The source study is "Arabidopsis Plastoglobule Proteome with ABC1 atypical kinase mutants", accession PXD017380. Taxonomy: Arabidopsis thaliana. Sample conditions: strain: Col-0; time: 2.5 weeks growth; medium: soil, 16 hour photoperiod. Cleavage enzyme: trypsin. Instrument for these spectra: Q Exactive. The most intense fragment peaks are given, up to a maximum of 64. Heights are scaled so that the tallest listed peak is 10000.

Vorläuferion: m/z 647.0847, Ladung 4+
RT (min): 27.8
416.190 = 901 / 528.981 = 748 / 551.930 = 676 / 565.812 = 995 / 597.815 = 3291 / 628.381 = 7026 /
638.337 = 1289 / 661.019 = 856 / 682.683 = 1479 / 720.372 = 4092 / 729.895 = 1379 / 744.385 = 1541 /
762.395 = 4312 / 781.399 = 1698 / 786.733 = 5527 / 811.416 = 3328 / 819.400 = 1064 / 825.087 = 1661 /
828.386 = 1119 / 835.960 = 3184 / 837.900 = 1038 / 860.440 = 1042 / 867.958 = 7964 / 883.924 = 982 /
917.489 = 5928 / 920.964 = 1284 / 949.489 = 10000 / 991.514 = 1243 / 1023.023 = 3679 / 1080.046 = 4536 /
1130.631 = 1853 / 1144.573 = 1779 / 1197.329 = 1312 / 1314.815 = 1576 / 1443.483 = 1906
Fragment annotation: y5 at 628.381, y19^3+ at 720.372, y22^3+ at 786.733, y15^2+ at 811.416, y16-CH4SO^2+ at 835.960, y16^2+ at 867.958, y17-CH4SO^2+ at 917.489, y17^2+ at 949.489, y18^2+ at 1023.023, y19^2+ at 1080.046
Candidates, best first:
1. INAGANFYIVGRDPAGM(+15.99)GHPVEKR (highly likely, 90%)
Elemental formula: C113H177N35O33S
Cleavages seen: 7 of 23
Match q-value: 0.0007
Order taken from the database: I1-N2, A3-A5, V10-H19, P20-R24